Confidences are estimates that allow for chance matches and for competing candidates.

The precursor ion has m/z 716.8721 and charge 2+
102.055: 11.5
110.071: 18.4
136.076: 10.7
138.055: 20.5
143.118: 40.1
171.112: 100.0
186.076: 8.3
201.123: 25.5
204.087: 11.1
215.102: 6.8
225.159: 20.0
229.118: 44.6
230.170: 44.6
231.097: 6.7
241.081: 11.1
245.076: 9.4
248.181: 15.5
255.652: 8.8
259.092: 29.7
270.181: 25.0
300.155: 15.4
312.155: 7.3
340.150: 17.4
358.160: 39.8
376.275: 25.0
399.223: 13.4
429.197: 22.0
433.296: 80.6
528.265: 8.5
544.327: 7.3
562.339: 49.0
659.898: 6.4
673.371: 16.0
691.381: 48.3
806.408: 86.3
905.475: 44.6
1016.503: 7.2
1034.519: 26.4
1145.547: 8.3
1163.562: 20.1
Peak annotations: {"102.06": "immonium E", "143.12": "a2", "171.11": "b2", "201.12": "int VE-CO", "215.10": "int VD", "229.12": "int VE", "230.17": "tag ion", "231.10": "int EE-CO", "241.08": "int EE-H2O", "245.08": "int DE", "259.09": "int EE", "270.18": "b3", "300.16": "int AVE", "340.15": "int VEE-H2O", "358.16": "int VEE", "376.28": "y1", "399.22": "b4", "429.20": "int AVEE", "433.30": "y2", "528.27": "b5", "544.33": "y3-H2O", "562.34": "y3", "673.37": "y4-H2O", "691.38": "y4", "806.41": "y5", "905.48": "y6", "1016.50": "y7-H2O", "1034.52": "y7", "1145.55": "y8-H2O", "1163.56": "y8"}
Proposed peptide: VAVEEVDEEGK[TMT6plex] [firm]
Mods: a TMT 6/10/11-plex tag on K11 | Calculated monoisotopic mass: 1431.7296 Da | Intensity explained: 88% | Bond coverage: 9 of 10 | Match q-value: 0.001 | Protein's organism: Mus musculus | Order not fixed by the main ion series: V1-A2

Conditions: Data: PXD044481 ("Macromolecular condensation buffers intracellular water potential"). Species sampled: Mus musculus. Experimental condition: material: primary lung fibroblasts; tmt channels: control, hypoosmotic, hyperosmotic, low temperature, high temperature (duplicates) mixed in one run. Proteolysis: trypsin. Setup: Q Exactive, HCD.